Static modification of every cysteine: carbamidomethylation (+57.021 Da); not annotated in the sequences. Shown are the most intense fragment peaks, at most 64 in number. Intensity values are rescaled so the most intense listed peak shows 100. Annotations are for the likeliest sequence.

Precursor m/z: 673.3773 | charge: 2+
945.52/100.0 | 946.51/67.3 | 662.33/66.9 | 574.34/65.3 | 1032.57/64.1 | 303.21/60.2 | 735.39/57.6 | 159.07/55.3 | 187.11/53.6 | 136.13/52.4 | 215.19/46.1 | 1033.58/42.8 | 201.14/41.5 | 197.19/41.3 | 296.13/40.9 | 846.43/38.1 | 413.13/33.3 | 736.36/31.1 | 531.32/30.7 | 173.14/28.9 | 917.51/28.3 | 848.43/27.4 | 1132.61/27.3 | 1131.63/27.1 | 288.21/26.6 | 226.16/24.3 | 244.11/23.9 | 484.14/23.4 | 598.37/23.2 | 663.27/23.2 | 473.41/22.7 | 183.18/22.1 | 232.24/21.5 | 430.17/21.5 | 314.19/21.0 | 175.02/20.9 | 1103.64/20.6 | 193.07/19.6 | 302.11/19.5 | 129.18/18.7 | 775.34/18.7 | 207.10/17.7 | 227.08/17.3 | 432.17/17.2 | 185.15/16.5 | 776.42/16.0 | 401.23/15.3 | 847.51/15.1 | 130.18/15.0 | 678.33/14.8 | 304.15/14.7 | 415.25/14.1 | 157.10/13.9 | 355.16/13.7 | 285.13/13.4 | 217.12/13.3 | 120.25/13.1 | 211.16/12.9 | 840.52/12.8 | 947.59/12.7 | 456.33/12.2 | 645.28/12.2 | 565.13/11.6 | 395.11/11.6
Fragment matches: y(1) +R = 175.02, y(2) +G = 232.24, y(4) +AE = 432.17, y(5) +V = 531.32, y(6) +F = 678.33, y(7) +G = 735.39, y(8) +L = 848.43, y(9) +P = 945.52, y(9)++ = 473.41, y(10) +S = 1032.57, y(11) +V = 1131.63, b(2) +IT = 215.19, b(3) +V = 314.19, b(4) +S = 401.23, y(1)-H2O = 157.10, y(4)-NH3 = 415.25, b(2)-H2O = 197.19, b(3)-H2O = 296.13, a(2) = 187.11, y(7) isotope = 736.36, y(9) isotope = 946.51, y(10) isotope = 1033.58
Candidate: ITVSPLGFVAEGR - near certain, 98%
Modified residues: none | Formula: C61H100N16O18 | Error: -0.1 ppm | Intensity explained: 43% | Bond coverage: 10 of 12 | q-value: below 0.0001 | Neutral mass: 1344.740 Da | Stretches of unproven order: I1-T2, A10-E11

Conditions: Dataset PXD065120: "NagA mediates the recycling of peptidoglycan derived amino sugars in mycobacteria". Sampled organism(s): Mycolicibacterium smegmatis. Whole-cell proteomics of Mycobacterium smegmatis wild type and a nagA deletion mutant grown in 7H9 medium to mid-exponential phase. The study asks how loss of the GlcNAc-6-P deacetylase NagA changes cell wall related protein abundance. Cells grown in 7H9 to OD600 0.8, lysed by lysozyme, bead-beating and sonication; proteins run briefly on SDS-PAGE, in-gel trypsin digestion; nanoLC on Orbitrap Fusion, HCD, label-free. Conditions of this sample: material: whole cells; medium: Middlebrook 7H9; time: mid-exponential phase (OD600 0.8); genotype: nagA deletion mutant. The enzyme used for digestion was trypsin. Instrument | Orbitrap Fusion. Low-resolution MS/MS; allow 0.5 m/z on fragment masses.